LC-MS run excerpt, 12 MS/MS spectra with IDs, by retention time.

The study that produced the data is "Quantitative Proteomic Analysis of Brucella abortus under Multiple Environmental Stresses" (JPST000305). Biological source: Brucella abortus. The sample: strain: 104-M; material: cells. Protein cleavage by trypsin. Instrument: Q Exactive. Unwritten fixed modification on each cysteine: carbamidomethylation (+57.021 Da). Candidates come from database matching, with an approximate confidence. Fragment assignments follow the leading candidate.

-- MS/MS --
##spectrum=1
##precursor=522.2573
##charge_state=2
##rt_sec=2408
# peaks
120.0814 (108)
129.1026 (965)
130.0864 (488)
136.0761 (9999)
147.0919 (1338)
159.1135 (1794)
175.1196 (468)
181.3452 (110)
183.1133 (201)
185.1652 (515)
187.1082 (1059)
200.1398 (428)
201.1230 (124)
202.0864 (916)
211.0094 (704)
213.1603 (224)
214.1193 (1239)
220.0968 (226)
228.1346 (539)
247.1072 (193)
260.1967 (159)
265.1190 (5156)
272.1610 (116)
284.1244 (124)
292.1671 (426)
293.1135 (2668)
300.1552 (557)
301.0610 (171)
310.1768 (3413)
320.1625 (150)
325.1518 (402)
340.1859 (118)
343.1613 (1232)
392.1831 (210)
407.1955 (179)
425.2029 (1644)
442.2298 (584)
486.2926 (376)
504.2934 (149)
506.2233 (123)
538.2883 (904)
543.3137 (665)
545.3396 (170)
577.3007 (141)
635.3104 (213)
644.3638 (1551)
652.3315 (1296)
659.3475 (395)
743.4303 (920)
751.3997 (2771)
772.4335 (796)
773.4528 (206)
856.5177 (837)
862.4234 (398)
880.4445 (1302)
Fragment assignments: y1-H2O at 129.10, y1-NH3 at 130.09, immonium Y at 136.08, NI-CO internal at 200.14, VN internal at 214.12, NI internal at 228.13, a2 at 265.12, y2-H2O at 292.17, b2 at 293.11, y2 at 310.18, EVN-H2O internal at 325.15, EVN internal at 343.16, b3 at 392.18, y3-H2O at 407.20, y3 at 425.20, VNID internal at 442.23, b4 at 506.22, y4 at 538.29, y5-NH3 at 635.31, y5 at 652.33, y6 at 751.40, y7 at 880.44
Hits:
1) YEVNIDYK (firm)
Theoretical neutral mass: 1042.4971 Da | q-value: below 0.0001 | Protein's organism: Brucella abortus | Neutral mass: 1042.500 Da
Probable second peptide in the scan: SVIVTGPELK, 2+, precursor 521.81. Ions: b2 at 187.11, y2 at 260.20, y4 at 486.29, y5 at 543.31, y6 at 644.36, y7 at 743.43, y8 at 856.52

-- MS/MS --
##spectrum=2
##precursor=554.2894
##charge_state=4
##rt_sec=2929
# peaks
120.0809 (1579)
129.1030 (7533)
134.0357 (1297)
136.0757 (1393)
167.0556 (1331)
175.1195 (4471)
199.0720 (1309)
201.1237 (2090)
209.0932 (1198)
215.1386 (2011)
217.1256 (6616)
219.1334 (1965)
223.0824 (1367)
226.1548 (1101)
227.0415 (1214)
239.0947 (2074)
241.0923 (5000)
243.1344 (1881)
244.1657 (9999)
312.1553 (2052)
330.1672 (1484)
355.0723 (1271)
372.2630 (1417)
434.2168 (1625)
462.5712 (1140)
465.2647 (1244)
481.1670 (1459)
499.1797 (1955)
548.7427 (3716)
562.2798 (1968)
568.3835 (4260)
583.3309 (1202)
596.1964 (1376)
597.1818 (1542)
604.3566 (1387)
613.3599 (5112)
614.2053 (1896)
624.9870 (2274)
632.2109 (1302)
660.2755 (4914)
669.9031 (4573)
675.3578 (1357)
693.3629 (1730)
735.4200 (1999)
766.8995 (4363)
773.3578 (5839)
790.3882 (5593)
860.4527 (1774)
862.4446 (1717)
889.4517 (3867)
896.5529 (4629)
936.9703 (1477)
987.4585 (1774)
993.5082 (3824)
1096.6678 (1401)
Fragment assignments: y1-H2O at 129.10, y2-H2O at 226.15, y2 at 244.17, TDL-H2O internal at 312.16, TDL internal at 330.17, y3 at 372.26, b5-H2O at 499.18, y5 at 568.38, y11-H2O++ at 604.36, y11++ at 613.36, b6-H2O at 614.21, b6 at 632.21, y12++ at 669.90, y13++ at 735.42, y8 at 896.55, y10 at 1096.67
Hits:
1) EDGNTDLMLESIAEKPVKPK (good)
Theoretical neutral mass: 2213.1249 Da | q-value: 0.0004 | Protein's organism: Brucella abortus | Neutral mass: 2213.128 Da
Probable second peptide in the scan: REDMGAIVDIQMQR, 3+, precursor 554.61. Ions: y1 at 175.12, y3 at 434.22, b6 at 660.28, y5 at 675.36, b7 at 773.36, y6 at 790.39, y7 at 889.45, b9 at 987.46

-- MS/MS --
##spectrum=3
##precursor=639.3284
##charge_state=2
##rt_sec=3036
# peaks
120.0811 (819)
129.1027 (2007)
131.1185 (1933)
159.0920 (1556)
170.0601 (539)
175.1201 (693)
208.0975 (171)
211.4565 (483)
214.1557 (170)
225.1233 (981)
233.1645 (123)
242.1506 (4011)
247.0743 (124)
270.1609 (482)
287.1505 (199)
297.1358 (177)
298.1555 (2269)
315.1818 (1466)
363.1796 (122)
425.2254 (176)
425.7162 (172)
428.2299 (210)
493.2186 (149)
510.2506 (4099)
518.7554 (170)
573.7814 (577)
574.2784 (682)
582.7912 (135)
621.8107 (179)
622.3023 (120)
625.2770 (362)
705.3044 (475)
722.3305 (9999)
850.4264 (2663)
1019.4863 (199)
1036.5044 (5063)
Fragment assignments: immonium F at 120.08, immonium W at 159.09, y1 at 175.12, a2 at 214.16, b2-NH3 at 225.12, b2 at 242.15, WK internal at 315.18, y3 at 363.18, y7++ at 425.72, b3 at 428.23, y4-NH3 at 493.22, y4 at 510.25, y8++ at 518.76, y9-H2O++ at 573.78, y9-H2O++ isotope at 574.28, y9++ at 582.79, y5 at 625.28, y6-NH3 at 705.30, y6 at 722.33, y7 at 850.43, y8-NH3 at 1019.49, y8 at 1036.50
Hits:
1) LQWKPDFGMR (firm)
Theoretical neutral mass: 1276.6387 Da | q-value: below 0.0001 | Protein's organism: Brucella abortus | Neutral mass: 1276.642 Da

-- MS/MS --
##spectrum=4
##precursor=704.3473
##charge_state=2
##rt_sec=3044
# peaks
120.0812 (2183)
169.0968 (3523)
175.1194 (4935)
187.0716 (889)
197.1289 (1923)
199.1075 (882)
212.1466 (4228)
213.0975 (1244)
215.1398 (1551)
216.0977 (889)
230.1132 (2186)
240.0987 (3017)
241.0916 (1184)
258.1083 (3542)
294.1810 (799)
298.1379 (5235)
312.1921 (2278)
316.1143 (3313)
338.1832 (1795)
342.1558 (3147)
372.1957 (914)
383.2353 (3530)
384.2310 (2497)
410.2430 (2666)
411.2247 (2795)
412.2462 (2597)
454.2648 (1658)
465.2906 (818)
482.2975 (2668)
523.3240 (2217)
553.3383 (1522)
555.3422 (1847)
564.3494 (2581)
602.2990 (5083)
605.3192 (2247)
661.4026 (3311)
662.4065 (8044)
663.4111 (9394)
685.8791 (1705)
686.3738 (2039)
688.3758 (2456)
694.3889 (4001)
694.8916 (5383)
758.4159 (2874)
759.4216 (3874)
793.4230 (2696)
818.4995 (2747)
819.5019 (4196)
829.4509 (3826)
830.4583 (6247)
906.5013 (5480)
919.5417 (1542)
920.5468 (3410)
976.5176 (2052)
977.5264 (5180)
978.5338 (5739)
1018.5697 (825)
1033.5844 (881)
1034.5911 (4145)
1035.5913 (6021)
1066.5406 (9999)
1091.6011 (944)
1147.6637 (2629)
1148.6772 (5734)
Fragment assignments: immonium F at 120.08, y1 at 175.12, y2 at 338.18, b3 at 342.16, y4 at 564.35, y9++ at 602.30, y6 at 793.42, y7 at 906.50, y8 at 1066.54
Hits:
1) FGHCLNDLLYR (firm)
Theoretical neutral mass: 1406.6765 Da | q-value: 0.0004 | Protein's organism: Brucella abortus | Neutral mass: 1406.680 Da

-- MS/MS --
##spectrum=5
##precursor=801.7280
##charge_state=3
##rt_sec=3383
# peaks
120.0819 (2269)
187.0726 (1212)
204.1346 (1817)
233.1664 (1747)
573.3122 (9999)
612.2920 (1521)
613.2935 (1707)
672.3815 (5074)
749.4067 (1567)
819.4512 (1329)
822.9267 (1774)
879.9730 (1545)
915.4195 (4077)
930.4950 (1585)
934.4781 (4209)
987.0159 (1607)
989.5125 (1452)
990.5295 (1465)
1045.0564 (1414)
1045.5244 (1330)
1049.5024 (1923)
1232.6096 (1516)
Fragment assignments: immonium F at 120.08, b2 at 187.07, y6 at 573.31, b11-H2O++ at 612.29, y7 at 672.38, y8 at 819.45, y15++ at 822.93, b8 at 915.42, y9 at 934.48, y18++ at 987.02, y10 at 1049.50
Hits:
1) ADEDNTLRPQTLDDFVGQAAAR (good)
Theoretical neutral mass: 2402.1462 Da | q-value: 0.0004 | Protein's organism: Brucella abortus | Neutral mass: 2402.162 Da

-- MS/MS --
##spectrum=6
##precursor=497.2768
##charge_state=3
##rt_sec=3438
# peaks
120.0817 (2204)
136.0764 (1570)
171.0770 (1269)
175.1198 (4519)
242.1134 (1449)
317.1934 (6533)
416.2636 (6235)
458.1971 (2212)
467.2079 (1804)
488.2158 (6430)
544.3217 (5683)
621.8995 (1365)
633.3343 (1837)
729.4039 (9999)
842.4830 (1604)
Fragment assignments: immonium F at 120.08, b2-H2O at 171.08, y1 at 175.12, b3-H2O at 242.11, y3 at 317.19, y4 at 416.26, y5 at 544.32, y7 at 729.40, y8 at 842.48
Hits:
1) TSAFAGLLGQQVAAR (good)
Theoretical neutral mass: 1488.8049 Da | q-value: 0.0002 | Protein's organism: Brucella abortus | Neutral mass: 1488.809 Da

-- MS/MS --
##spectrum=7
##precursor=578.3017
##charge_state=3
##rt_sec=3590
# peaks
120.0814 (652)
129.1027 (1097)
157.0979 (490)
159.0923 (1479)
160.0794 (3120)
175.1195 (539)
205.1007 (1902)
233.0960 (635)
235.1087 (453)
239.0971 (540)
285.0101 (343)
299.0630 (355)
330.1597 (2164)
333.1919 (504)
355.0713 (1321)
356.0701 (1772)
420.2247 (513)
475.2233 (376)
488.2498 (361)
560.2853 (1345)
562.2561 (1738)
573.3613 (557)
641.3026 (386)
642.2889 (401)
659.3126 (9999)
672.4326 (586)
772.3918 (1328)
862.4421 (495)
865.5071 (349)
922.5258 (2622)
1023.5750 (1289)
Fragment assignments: immonium F at 120.08, GV-CO internal at 129.10, GV internal at 157.10, y1 at 175.12, SF internal at 235.11, y6++ at 330.16, y4 at 475.22, b5-H2O at 488.25, y5 at 562.26, y6-H2O at 641.30, y6-NH3 at 642.29, y6 at 659.31, y7 at 772.39, b9 at 862.44
Hits:
1) ASSFLIADGVLPSNEGR (good)
Theoretical neutral mass: 1731.8792 Da | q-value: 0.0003 | Protein's organism: Brucella abortus | Neutral mass: 1731.883 Da

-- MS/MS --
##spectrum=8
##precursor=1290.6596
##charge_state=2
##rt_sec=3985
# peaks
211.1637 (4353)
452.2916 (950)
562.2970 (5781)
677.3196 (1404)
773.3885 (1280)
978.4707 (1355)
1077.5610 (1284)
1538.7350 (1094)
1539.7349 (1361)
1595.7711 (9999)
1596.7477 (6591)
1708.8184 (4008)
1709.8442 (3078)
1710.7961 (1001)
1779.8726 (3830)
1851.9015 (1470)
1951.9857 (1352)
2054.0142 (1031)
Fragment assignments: y5 at 562.30, y6 at 677.32, y7-NH3 at 773.39, y9 at 978.47, y10 at 1077.56, y14 at 1538.74, y14 isotope at 1539.73, y15 at 1595.77, y16 at 1708.82, y17 at 1779.87, y19 at 1951.99
Hits:
1) VPISMTTAALGGQFEVSTLDGTQTR (good)
Theoretical neutral mass: 2579.2901 Da | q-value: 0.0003 | Protein's organism: Brucella abortus | Neutral mass: 2579.305 Da

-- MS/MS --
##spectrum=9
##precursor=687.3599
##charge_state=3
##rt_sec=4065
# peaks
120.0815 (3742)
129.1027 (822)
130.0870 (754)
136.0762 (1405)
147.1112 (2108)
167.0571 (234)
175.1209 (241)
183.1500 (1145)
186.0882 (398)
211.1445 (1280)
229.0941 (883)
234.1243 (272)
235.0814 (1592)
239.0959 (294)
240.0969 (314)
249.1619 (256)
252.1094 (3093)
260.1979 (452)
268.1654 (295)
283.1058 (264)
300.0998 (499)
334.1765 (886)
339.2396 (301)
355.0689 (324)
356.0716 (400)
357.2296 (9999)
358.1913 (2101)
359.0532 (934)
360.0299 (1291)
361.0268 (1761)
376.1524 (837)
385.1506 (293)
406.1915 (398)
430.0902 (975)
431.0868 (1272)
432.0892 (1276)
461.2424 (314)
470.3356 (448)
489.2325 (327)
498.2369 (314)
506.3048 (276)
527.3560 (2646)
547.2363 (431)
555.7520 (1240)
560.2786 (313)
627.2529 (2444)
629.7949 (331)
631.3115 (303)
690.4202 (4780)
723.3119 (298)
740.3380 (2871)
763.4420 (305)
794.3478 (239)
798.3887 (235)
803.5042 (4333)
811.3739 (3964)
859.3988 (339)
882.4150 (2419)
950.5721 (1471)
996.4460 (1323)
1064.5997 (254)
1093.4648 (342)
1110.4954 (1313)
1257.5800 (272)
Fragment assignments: immonium F at 120.08, y1-H2O at 129.10, y1-NH3 at 130.09, immonium Y at 136.08, y1 at 147.11, LP-CO internal at 183.15, AN internal at 186.09, LP internal at 211.14, NN internal at 229.09, b2-NH3 at 235.08, b2 at 252.11, y2 at 260.20, GLP internal at 268.17, LYG internal at 334.18, y3-H2O at 339.24, PDY internal at 376.15, b7++ at 406.19, y4 at 470.34, PDYL internal at 489.23, y5 at 527.36, b10-NH3++ at 547.24, b10++ at 555.75, b5 at 627.25, PDYLAA internal at 631.31, y6 at 690.42, b6-NH3 at 723.31, b6 at 740.34, b7-NH3 at 794.35, y7 at 803.50, b7 at 811.37, b8 at 882.42, y8 at 950.57, b9 at 996.45, b10-NH3 at 1093.46, b10 at 1110.50
Hits:
1) NHPDYLAANNFLYGLPLK (firm)
Theoretical neutral mass: 2059.0527 Da | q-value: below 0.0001 | Protein's organism: Brucella abortus | Neutral mass: 2059.058 Da

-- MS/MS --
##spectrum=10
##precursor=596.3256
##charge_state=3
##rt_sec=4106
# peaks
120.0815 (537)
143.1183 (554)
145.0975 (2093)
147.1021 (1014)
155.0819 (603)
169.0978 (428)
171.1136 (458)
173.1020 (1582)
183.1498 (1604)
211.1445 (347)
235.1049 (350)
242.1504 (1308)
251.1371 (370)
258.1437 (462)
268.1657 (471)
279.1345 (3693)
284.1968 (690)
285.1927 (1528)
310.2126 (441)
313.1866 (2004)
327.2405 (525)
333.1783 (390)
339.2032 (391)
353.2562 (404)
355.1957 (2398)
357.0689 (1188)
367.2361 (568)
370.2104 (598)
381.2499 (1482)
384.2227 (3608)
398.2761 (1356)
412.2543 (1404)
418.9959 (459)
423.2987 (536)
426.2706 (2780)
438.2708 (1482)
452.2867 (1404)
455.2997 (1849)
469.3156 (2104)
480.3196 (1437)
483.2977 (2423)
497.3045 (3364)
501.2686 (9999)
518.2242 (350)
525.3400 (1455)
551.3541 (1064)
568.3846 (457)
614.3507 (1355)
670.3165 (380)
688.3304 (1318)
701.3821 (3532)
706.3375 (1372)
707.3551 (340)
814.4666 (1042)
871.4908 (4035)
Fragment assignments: immonium F at 120.08, a2 at 145.10, b2-H2O at 155.08, y5++ at 251.14, y2-H2O at 258.14, LGP internal at 268.17, IGL internal at 284.20, y3 at 333.18, IPAG internal at 339.20, LGPI internal at 381.25, y5 at 501.27, b5-H2O at 518.22, y6 at 614.35, b7-H2O at 688.33, y7 at 701.38, b7 at 706.34, y8 at 814.47, y9 at 871.49
Hits:
1) TAESFLGPIGLSIPAGEK (good)
Theoretical neutral mass: 1785.9513 Da | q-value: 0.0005 | Protein's organism: Brucella abortus | Neutral mass: 1785.955 Da

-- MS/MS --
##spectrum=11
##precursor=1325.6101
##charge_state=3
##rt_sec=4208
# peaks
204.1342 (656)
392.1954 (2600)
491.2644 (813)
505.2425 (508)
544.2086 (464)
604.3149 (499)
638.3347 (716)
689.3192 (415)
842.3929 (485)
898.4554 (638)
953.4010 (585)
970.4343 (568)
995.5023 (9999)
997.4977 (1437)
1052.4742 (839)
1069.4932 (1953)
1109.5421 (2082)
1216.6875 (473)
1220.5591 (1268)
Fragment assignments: y2 at 204.13, y4 at 392.20, y5 at 491.26, YVQN internal at 505.24, b5 at 544.21, PPYFV internal at 604.31, y6 at 638.33, b8 at 842.39, y8 at 898.46, b9-NH3 at 953.40, b9 at 970.43, y9 at 995.50, b10-NH3 at 1052.47, b10 at 1069.49, y10 at 1109.54, b12-NH3 at 1220.56
Hits:
1) GDANWQAVQVPAGQTYAWDDNSTYVQNPPYFVGMGK (good)
Theoretical neutral mass: 3973.8006 Da | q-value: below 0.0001 | Protein's organism: Brucella abortus | Neutral mass: 3973.808 Da

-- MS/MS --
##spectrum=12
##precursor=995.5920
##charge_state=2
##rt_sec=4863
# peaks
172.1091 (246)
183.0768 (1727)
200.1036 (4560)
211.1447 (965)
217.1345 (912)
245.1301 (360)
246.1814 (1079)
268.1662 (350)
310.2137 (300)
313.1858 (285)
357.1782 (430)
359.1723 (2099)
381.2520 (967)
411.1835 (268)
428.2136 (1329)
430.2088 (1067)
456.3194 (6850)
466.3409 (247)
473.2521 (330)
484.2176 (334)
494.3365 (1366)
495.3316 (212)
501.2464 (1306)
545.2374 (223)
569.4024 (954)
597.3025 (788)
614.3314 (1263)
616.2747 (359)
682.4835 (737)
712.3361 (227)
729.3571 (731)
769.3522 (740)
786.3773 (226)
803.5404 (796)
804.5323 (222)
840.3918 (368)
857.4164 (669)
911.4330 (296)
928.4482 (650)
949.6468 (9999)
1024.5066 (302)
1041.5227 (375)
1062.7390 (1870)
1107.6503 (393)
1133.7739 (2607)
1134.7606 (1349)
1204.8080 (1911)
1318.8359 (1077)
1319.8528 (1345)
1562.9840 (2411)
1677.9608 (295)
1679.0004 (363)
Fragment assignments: a2 at 172.11, b2-NH3 at 183.08, b2 at 200.10, LP internal at 211.14, PF-CO internal at 217.13, PF internal at 245.13, y2 at 246.18, LPG internal at 268.17, PLV internal at 310.21, b3 at 313.19, QLD internal at 357.18, PFN internal at 359.17, LPGL internal at 381.25, b4-NH3 at 411.18, b4 at 428.21, PFNA internal at 430.21, y4 at 456.32, PGLLL internal at 494.34, PFNAA internal at 501.25, y5 at 569.40, PFNAAL internal at 614.33, y6 at 682.48, b7-NH3 at 769.35, b7 at 786.38, b8-NH3 at 840.39, b8 at 857.42, b9-NH3 at 911.43, b9 at 928.45, y9 at 949.65, b10-NH3 at 1024.51, b10 at 1041.52, y10 at 1062.74, y11 at 1133.77, y12 at 1204.81, y13 at 1318.84, y15 at 1562.98, y16 at 1677.96
Hits:
1) AQLDPFNAALPGLLLPLVK (firm)
Theoretical neutral mass: 1989.1663 Da | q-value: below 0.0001 | Protein's organism: Brucella abortus | Neutral mass: 1989.169 Da